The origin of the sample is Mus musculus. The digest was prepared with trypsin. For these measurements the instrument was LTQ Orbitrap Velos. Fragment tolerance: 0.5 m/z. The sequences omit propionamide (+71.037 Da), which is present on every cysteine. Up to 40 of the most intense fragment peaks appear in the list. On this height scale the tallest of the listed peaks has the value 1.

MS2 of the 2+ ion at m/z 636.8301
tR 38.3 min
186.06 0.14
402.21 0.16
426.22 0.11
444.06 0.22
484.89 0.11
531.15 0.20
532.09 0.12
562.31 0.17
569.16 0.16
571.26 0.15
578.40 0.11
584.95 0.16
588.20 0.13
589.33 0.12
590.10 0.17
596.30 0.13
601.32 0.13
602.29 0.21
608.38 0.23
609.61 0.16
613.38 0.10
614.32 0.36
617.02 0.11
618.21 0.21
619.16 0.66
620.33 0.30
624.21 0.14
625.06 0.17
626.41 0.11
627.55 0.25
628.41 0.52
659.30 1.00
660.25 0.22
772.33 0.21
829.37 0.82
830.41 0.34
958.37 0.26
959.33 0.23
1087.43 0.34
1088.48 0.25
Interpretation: GKEEGLGAENLR (0.99)
Mass error: -1.0 ppm | Share of listed intensity explained: 56% | Bond coverage: 9 of 11 | Protein: Acetyl-CoA carboxylase 1 (Acaca, Q5SWU9) | Taxon: Mus musculus | Measured neutral mass: 1271.646 Da | Order taken from the database: N10-R12
Fragment annotation:
- y3, 402.21
- y4, 531.15
- y5, 602.29
- y6, 659.30
- y7, 772.33
- y8, 829.37
- y9, 958.37
- y10, 1087.43
- y11++, 608.38
- b2, 186.06
- b4, 444.06
- b6, 614.32
- b4-H2O, 426.22
- b6-H2O, 596.30
- p-H2O++, 627.55
- y6 isotope, 660.25
- y8 isotope, 830.41
- y10 isotope, 1088.48